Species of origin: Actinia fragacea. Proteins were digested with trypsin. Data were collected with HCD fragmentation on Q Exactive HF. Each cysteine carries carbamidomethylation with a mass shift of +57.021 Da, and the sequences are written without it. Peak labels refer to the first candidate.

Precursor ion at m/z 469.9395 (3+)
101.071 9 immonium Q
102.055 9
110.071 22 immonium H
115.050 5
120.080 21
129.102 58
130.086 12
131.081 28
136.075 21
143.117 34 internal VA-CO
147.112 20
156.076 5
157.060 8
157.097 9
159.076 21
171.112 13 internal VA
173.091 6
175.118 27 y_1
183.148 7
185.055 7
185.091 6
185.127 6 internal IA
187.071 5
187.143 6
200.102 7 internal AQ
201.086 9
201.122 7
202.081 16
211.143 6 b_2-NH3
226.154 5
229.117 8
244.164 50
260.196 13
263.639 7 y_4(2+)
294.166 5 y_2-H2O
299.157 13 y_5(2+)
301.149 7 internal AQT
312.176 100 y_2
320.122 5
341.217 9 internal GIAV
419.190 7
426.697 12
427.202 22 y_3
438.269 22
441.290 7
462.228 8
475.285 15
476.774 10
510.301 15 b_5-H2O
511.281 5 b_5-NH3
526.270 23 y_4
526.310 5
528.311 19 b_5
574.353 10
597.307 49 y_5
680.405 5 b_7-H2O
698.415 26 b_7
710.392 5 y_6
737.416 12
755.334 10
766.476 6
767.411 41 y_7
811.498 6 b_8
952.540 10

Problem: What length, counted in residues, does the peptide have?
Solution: 13 residues.

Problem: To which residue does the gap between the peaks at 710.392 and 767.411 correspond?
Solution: The peaks are 57.019 apart, matching glycine (G) with residue mass 57.021.

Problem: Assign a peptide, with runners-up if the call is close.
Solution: KVAQTIGIAVDHR
Confidence in the match: confident
Alternatives: none

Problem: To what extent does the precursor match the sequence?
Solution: theoretical_mz=469.9404; error=-1.9 ppm.

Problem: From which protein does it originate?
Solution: 60S ribosomal protein L13 (LOC116297837, A0A6P8I3C7, Actinia tenebrosa), residues 89 to 101.

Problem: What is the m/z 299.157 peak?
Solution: m/z 299.157 corresponds to y_5(2+), i.e. the last 5 residues (AVDHR), charge 2+.